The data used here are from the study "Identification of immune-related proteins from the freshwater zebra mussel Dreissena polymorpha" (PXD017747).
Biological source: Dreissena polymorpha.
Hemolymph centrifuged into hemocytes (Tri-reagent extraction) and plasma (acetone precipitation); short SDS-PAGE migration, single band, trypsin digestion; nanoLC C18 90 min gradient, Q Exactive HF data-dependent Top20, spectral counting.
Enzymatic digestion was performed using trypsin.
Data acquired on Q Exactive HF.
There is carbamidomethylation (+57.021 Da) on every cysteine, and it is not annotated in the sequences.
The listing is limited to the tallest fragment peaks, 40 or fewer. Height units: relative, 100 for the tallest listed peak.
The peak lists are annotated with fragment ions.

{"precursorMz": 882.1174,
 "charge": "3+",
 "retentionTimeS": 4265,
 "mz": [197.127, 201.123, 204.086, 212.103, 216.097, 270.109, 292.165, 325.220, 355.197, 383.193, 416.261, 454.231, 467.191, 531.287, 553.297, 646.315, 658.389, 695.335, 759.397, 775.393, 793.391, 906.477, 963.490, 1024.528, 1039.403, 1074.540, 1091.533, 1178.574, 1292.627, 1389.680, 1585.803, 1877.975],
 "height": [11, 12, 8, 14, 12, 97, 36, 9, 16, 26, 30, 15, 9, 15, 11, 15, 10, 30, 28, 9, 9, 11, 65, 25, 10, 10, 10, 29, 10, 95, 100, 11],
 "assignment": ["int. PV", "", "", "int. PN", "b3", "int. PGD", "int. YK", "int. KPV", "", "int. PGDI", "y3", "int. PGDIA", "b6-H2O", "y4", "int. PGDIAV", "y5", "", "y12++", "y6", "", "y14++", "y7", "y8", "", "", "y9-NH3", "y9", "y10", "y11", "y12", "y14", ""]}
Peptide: GASPGDIAVYKPVPNSQGFLDDLQR - near certain
Elemental formula: C117H182N32O38
Precursor error: +0.4 ppm
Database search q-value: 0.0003
Protein: Vitellogenin domain-containing protein (DPMN_192633, A0A9D4BFA6)
Residues: 104-128
Species: Dreissena polymorpha
Measured neutral mass: 2643.330 Da